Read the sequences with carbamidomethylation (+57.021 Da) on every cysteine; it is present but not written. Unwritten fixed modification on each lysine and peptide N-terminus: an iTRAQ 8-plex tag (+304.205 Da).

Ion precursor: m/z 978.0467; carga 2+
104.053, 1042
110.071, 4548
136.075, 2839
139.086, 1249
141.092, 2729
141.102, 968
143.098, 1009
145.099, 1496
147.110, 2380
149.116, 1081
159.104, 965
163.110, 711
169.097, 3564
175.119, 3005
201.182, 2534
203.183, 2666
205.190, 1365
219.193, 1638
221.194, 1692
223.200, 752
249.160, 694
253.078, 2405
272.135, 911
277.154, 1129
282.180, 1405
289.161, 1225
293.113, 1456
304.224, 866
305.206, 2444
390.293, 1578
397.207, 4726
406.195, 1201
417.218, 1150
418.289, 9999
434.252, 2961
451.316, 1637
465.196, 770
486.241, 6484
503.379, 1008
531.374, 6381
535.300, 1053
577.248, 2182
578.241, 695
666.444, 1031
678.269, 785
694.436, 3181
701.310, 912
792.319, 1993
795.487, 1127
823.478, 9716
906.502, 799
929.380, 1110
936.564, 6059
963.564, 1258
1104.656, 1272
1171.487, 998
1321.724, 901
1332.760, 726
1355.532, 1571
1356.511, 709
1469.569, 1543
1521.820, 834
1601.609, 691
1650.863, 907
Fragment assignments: 175.12 (y1) | 289.16 (y2) | 963.56 (y8) | 1321.72 (y12) | 1521.82 (y14) | 434.25 (b1) | 535.30 (b2) | 272.14 (y2-NH3)
Putative peptide: ETVTAADTIITFVNR
Confidence: 0.90
Lower-ranked matches: none in contention
Modifications: only the fixed ones
Formula: C79[13C]7H143N22[15N]O28
Intensity explained: 9%
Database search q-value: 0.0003
Taxon: Penaeus vannamei
Observed mass: 1954.079 Da

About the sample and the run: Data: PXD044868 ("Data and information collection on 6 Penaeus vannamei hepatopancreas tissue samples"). The sample was sourced from Penaeus vannamei. Sample conditions: material: hepatopancreas; treatment: white spot syndrome virus infection; time: 12 h post infection. Protease: trypsin. Instrument for these spectra: Q Exactive HF.